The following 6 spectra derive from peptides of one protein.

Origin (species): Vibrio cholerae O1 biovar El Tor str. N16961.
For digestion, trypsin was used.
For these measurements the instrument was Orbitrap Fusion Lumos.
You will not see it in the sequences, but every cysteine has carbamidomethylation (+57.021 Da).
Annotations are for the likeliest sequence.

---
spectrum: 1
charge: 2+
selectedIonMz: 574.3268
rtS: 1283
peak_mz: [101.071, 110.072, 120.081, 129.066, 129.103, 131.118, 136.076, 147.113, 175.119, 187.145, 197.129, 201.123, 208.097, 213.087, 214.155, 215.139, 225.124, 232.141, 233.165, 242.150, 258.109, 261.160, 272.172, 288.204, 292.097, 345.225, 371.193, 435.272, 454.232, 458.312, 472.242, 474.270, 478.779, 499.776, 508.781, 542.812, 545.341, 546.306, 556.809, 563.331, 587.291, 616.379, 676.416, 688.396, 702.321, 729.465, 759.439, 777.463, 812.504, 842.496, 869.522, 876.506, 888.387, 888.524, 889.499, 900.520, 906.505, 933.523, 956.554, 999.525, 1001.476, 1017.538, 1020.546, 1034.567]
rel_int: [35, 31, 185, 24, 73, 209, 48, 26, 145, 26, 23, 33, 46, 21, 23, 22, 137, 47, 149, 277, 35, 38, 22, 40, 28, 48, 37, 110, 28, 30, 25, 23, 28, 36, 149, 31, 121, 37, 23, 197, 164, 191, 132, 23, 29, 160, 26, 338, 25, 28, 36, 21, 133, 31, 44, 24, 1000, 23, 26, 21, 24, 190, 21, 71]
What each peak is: 175.119 is y(1); 288.204 is y(2); 435.272 is y(3); 563.331 is y(4); 676.416 is y(5); 777.463 is y(6); 906.505 is y(7); 1034.567 is y(8); 242.150 is b(2); 371.193 is b(3); 472.242 is b(4); 546.306 is y(4)-NH3; 1017.538 is y(8)-NH3; 508.781 is y(8)-H2O++; 225.124 is b(2)-NH3; 454.232 is b(4)-H2O; 214.155 is a(2); 187.145 is internal TI-CO; 197.129 is internal TI-H2O; 215.139 is internal TI; 258.109 is internal QE; 101.071 is imm. Q; 120.081 is imm. F
Plausible peptides:
* LQETIQFLR [99%]
Probably co-isolated: FLGEDPWER [z=2] - 261.160 is b(2); 587.291 is y(4); 702.321 is y(5); 888.387 is y(7); 1001.476 is y(8)

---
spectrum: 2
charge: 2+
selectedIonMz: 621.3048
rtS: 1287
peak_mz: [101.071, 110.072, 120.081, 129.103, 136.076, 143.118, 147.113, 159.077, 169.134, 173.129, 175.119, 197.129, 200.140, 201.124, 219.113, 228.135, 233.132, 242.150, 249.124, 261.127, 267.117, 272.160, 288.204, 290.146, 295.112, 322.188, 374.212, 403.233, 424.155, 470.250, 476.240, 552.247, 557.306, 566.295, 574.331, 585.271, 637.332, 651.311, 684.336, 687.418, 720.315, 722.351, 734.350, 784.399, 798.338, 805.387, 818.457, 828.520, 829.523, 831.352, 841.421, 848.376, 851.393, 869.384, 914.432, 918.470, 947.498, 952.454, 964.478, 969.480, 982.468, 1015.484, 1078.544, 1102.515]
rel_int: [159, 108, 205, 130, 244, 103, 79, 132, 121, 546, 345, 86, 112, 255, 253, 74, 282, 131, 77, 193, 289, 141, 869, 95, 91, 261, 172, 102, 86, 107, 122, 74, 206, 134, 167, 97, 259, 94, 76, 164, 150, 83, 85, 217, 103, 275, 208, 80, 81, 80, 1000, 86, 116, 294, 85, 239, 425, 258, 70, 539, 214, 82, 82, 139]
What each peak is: 175.119 is y(1); 288.204 is y(2); 574.331 is y(5); 687.418 is y(6); 818.457 is y(7); 947.498 is y(8); 1078.544 is y(9); 295.112 is b(2); 424.155 is b(3); 557.306 is y(5)-NH3; 267.117 is a(2); 136.076 is imm. Y
Plausible peptides:
* YMEMINATLR [99%]

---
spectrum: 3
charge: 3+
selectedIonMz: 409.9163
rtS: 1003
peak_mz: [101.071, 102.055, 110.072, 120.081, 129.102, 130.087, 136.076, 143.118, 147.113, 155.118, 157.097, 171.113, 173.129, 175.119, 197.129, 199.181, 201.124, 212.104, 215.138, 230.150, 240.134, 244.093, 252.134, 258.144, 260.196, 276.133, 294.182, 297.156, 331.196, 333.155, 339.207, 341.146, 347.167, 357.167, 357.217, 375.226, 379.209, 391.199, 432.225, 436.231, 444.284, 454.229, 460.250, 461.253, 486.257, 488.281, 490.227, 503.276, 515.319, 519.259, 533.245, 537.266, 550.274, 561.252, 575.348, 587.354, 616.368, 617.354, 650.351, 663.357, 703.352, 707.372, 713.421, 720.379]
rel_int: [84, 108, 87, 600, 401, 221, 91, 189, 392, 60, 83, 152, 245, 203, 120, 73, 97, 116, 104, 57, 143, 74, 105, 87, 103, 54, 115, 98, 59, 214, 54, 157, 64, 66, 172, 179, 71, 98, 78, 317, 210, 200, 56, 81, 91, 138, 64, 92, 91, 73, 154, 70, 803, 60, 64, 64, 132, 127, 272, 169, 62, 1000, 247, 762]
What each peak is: 147.113 is y(1); 260.196 is y(2); 616.368 is y(5); 713.421 is y(6); 357.217 is y(6)++; 230.150 is b(2); 331.196 is b(3); 444.284 is b(4); 515.319 is b(5); 129.102 is y(1)-H2O; 130.087 is y(1)-NH3; 157.097 is b(3)-H2O++; 102.055 is imm. E
Plausible peptides:
* KTTLAPNELIK [99%]
Probably co-isolated: VGINGFGR [z=2] - 175.119 is y(1); 379.209 is y(3); 436.231 is y(4); 550.274 is y(5); 663.357 is y(6); 720.379 is y(7)

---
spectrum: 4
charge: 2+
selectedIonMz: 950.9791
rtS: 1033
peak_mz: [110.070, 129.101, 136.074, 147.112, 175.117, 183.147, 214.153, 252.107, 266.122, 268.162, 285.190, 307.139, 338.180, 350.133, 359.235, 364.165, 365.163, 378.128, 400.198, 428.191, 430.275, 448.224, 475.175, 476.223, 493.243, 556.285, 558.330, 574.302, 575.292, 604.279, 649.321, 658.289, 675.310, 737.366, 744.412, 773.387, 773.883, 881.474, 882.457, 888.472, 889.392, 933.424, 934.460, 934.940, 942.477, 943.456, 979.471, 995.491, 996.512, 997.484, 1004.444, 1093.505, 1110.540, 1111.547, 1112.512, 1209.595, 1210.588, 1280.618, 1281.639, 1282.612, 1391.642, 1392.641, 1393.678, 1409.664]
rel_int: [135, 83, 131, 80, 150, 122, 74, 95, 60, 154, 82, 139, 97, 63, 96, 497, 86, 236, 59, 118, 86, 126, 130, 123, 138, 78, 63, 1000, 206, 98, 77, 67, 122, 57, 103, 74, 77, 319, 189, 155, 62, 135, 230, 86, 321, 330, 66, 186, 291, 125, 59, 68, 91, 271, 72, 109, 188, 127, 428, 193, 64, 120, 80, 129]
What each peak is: 175.117 is y(1); 359.235 is y(3); 430.275 is y(4); 558.330 is y(5); 744.412 is y(6); 881.474 is y(7); 995.491 is y(8); 1110.540 is y(9); 1209.595 is y(10); 1280.618 is y(11); 773.387 is y(13)++; 493.243 is b(4); 1093.505 is y(9)-NH3; 1391.642 is y(12)-NH3; 338.180 is b(3)-H2O; 476.223 is b(4)-NH3; 604.279 is b(5)-NH3; 675.310 is b(6)-NH3; 889.392 is b(8)-NH3; 214.153 is a(2); 942.477 is precursor-NH3++; 110.070 is imm. H; 773.883 is y(13)++ 13C
Plausible peptides:
* QINHQAVDNHWQALAR [99%]

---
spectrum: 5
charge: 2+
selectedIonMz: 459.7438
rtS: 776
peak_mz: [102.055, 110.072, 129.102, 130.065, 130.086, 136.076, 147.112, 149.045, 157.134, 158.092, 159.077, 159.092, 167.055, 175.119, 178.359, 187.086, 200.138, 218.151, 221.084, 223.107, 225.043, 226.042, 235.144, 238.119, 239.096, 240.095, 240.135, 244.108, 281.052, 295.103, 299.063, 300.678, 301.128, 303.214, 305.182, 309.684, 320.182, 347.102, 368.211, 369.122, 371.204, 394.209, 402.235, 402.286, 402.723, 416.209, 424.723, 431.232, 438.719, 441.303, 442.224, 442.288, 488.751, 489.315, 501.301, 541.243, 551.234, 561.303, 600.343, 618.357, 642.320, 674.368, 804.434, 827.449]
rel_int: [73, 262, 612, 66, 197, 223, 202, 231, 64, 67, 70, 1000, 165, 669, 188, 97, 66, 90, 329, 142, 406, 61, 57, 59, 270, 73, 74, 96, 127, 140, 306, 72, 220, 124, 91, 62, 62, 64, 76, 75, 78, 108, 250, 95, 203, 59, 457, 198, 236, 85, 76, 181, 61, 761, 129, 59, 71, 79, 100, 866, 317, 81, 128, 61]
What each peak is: 175.119 is y(1); 303.214 is y(2); 402.286 is y(3); 489.315 is y(4); 618.357 is y(5); 309.684 is y(5)++; 804.434 is y(6); 402.723 is y(6)++; 431.232 is y(7)++; 301.128 is b(3); 158.092 is y(1)-NH3; 600.343 is y(5)-H2O; 300.678 is y(5)-H2O++; 394.209 is y(6)-NH3++; 102.055 is imm. E; 159.092 is imm. W
Plausible peptides:
* GGWESVKR [99%]

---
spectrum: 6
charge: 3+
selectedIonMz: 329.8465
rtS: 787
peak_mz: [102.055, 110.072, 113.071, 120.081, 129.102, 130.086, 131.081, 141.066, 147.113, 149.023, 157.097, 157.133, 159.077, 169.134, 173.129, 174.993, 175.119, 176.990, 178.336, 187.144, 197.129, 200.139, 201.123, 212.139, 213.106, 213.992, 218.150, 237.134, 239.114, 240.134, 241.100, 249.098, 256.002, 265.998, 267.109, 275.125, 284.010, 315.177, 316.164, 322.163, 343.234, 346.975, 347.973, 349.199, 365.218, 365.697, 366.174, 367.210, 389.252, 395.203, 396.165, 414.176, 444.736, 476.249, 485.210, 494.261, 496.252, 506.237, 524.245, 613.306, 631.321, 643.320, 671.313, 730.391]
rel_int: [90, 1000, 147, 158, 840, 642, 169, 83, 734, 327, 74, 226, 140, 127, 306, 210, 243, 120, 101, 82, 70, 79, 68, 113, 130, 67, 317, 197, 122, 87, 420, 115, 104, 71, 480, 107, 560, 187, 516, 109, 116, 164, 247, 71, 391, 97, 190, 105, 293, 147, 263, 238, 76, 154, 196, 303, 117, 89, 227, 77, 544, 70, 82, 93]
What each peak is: 147.113 is y(1); 218.150 is y(2); 365.218 is y(3); 494.261 is y(4); 631.321 is y(5); 316.164 is y(5)++; 730.391 is y(6); 365.697 is y(6)++; 444.736 is y(8)++; 157.097 is b(2); 130.086 is y(1)-NH3; 200.139 is y(2)-H2O; 201.123 is y(2)-NH3; 476.249 is y(4)-H2O; 613.306 is y(5)-H2O; 240.134 is b(3)-H2O; 129.102 is a(2); 131.081 is internal GT-CO; 141.066 is internal GT-H2O; 159.077 is internal GT; 237.134 is internal VH; 239.114 is internal HE-CO; 249.098 is internal HE-H2O; 267.109 is internal HE; 366.174 is internal VHE; 395.203 is internal GTVH; 396.165 is internal HEF-H2O; 414.176 is internal HEF; 102.055 is imm. E; 110.072 is imm. H; 120.081 is imm. F
Plausible peptides:
* VGTVHEFAK [99%]

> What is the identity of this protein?
Uncharacterized protein (VC_1492, Q9KRZ1).